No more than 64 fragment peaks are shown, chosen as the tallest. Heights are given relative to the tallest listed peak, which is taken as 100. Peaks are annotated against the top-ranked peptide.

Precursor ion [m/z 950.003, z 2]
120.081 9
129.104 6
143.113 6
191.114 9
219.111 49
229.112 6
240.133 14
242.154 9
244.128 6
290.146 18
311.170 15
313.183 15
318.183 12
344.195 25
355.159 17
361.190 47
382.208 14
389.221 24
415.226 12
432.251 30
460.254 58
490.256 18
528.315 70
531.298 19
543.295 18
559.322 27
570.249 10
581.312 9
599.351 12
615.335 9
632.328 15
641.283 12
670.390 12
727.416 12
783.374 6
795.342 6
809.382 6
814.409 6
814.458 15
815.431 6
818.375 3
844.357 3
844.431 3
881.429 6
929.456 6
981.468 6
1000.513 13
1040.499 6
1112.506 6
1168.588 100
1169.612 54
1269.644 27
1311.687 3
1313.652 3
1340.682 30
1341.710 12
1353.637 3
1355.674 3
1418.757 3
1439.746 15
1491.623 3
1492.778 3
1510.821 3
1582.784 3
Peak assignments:
120.08	immonium F
129.10	y1-H2O
219.11	b2
240.13	int PAA
311.17	int AAPA
318.18	b3
355.16	int PAAD
382.21	int PAAAA
389.22	b4
460.25	b5
528.32	y6
559.32	b6
599.35	y7
670.39	y8
727.42	y9
929.46	y11
1000.51	y12
1168.59	y14
1269.64	y15
1340.68	y16
1439.75	y17
1492.78	y18-H2O
Rank 1: FAVAAVATPAADSGAAPAAAAK, 99%
PTMs: none
Molecular formula: C84H135N23O27
Share of listed intensity explained: 54%
Bond coverage: 13 of 21
Protein's organism: Cicer arietinum
Precursor neutral mass: 1897.991 Da
Order not shown by the fragments: F1-A2, P9-A10, D12-S13, P17-K22

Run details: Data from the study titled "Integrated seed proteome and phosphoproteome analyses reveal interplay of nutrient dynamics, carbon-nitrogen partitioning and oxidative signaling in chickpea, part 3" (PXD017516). In terms of species, the sample is from Cicer arietinum. Enzyme used for proteolysis: trypsin. Measured on TripleTOF 6600.